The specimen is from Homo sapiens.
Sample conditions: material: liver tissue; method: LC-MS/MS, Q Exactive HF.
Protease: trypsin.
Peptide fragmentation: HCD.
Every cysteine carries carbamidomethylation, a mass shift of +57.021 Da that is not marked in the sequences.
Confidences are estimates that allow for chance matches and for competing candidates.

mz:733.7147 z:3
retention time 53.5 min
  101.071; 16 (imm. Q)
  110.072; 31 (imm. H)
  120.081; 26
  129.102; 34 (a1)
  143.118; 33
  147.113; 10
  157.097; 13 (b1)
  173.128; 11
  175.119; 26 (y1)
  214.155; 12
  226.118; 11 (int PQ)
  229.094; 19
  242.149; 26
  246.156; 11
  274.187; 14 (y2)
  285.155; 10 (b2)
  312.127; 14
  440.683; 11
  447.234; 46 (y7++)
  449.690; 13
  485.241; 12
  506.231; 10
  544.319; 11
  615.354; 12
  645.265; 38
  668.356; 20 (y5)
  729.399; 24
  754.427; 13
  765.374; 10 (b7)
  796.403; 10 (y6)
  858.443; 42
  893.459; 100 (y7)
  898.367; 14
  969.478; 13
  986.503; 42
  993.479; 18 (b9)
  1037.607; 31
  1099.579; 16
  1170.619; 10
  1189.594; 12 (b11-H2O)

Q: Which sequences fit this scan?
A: [Carbamyl]-LQNAHTGLDLTVPQHQEVR
Reliability: very high, 99%